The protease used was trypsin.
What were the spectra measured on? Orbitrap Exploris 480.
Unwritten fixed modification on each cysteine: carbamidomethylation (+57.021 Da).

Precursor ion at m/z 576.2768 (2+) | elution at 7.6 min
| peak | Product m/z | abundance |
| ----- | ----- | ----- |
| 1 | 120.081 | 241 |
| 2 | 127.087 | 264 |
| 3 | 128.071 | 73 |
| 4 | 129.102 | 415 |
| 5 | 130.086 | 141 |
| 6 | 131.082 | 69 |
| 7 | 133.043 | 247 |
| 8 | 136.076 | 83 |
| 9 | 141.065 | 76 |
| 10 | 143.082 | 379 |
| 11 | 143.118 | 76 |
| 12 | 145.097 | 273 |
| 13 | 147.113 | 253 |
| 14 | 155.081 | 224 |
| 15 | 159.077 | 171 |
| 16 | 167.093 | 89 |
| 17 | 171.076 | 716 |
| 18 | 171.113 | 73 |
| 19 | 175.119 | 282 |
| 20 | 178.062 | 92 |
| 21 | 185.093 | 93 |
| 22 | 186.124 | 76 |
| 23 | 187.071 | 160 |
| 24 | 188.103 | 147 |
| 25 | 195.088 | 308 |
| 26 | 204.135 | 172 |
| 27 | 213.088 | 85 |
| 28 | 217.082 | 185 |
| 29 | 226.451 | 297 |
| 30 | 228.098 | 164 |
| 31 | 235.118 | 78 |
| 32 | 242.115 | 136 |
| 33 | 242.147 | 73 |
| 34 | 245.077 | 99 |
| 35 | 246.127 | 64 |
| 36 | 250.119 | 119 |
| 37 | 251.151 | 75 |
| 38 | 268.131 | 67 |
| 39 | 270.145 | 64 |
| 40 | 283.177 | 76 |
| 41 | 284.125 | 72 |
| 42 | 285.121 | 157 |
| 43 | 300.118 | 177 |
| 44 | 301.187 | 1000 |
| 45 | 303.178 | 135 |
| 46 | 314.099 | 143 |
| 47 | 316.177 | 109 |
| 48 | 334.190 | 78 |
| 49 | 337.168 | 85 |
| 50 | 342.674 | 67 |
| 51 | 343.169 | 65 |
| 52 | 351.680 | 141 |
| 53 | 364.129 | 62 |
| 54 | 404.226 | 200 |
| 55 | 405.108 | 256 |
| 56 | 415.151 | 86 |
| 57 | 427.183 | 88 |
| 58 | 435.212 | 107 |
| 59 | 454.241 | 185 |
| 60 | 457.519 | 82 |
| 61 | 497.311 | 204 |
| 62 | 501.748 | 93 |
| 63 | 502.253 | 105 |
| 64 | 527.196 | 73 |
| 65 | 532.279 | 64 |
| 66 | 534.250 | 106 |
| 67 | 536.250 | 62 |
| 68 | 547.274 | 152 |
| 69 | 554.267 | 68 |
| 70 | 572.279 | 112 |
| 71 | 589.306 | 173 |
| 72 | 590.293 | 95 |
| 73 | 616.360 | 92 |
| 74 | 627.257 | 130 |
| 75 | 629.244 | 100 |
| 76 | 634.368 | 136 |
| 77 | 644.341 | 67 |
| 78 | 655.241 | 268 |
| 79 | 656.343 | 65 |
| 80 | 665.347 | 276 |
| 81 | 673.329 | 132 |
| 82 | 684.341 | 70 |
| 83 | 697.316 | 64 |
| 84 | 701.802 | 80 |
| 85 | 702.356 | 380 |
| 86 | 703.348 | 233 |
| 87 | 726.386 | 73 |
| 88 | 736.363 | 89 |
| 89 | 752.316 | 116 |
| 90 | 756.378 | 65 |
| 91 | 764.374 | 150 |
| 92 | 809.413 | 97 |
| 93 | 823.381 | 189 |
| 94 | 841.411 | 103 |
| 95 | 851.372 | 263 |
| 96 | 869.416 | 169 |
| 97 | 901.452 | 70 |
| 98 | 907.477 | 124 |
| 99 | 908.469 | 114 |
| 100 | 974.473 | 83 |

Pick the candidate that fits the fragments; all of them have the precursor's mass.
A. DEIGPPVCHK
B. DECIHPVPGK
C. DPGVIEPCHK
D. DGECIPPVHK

Chosen: B (DECIHPVPGK).

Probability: 99%
Matched peaks: 147.113 is y1 +K, 204.135 is y2 +G, 301.187 is y3 +P, 497.311 is y5 +PV, 634.368 is y6 +H, 907.477 is y8 +CI, 454.241 is y8++, 245.077 is b2 +DE, 405.108 is b3 +C, 655.241 is b5 +IH, 752.316 is b6 +P, 851.372 is b7 +V, 129.102 is y1-H2O, 130.086 is y1-NH3, 186.124 is y2-H2O, 283.177 is y3-H2O, 217.082 is a2, 627.257 is a5, 823.381 is a7, 334.190 is internal HPV, 133.043 is Imm-C(cam)